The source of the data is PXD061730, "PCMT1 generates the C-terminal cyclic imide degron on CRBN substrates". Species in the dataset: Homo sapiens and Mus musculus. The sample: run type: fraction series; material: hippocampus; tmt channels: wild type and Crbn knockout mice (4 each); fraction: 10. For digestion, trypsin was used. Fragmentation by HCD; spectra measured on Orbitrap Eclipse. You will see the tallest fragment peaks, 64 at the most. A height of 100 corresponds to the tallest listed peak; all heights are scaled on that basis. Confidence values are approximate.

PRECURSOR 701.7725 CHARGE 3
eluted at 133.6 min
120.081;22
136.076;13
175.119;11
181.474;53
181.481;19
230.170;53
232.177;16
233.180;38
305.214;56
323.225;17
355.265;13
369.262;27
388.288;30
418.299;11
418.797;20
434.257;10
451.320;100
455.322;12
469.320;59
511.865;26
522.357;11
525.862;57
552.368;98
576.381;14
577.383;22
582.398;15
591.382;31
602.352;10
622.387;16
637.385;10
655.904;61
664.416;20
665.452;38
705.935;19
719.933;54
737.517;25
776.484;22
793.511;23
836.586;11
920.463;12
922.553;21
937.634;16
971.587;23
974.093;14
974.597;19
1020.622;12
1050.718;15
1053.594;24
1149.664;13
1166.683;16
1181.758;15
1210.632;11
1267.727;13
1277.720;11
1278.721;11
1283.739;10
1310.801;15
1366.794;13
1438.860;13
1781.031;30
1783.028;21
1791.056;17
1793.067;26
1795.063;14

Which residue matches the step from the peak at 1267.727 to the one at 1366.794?
The peaks are 99.067 apart, matching valine (V) with residue mass 99.068.

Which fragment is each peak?
451.320 [y1], 552.368 [y2], 665.452 [y3], 793.511 [y4], 922.553 [y5], 1053.594 [y6], 1166.683 [y7], 1267.727 [y8], 1366.794 [y9], 737.517 [b1], 369.262 [b1^2+], 836.586 [b2], 418.797 [b2^2+], 937.634 [b3], 469.320 [b3^2+], 1050.718 [b4], 525.862 [b4^2+], 1181.758 [b5], 591.382 [b5^2+], 1310.801 [b6], 655.904 [b6^2+], 1438.860 [b7], 719.933 [b7^2+], 305.214 [cleaved tag]

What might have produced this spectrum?
[TMTpro]-K[TMTpro]VTLMEQLTK[TMTpro] (confidence 0.99)